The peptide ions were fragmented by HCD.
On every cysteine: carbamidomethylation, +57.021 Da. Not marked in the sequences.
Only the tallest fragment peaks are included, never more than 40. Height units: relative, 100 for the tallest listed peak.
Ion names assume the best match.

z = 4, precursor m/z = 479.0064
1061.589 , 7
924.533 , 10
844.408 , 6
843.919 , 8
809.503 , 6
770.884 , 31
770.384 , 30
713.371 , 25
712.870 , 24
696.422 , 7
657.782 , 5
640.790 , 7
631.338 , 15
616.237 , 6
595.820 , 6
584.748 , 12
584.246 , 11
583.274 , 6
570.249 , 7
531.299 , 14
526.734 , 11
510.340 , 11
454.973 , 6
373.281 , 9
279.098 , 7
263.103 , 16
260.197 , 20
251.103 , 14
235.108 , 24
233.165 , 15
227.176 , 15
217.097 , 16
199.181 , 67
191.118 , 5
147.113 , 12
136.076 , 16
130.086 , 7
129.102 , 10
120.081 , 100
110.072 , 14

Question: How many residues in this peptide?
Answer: 15 amino acid residues.

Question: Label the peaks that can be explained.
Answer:
H immonium 110.072
F immonium 120.081
y1-H2O 129.102
y1-NH3 130.086
Y immonium 136.076
y1 147.113
a2 199.181
b2 227.176
int YA 235.108
int DY-CO 251.103
y2 260.197
int FD 263.103
int DY 279.098
y3 373.281
y4 510.340
y8++ 531.299
y9++ 595.820
y10++ 631.338
y5 696.422
y11++ 712.870
y11++ isotope 713.371
y12++ 770.384
y12++ isotope 770.884
y6 809.503
y13++ 843.919
y7 924.533
y8 1061.589

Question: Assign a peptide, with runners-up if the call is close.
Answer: LLFDYAEHDLWHIIK
Match confidence: firm
Could also be: -

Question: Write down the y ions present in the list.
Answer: y1, y2, y3, y4, y5, y6, y7, y8, y9, y10, y11, y12 and y13.

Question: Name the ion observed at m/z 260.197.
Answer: m/z 260.197 is assigned as y2, that is, the last 2 residues (IK), charge 1+.

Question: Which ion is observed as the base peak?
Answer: You are looking at F immonium at m/z 120.081, which corresponds to the immonium ion of phenylalanine.

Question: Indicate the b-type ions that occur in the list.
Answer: b2.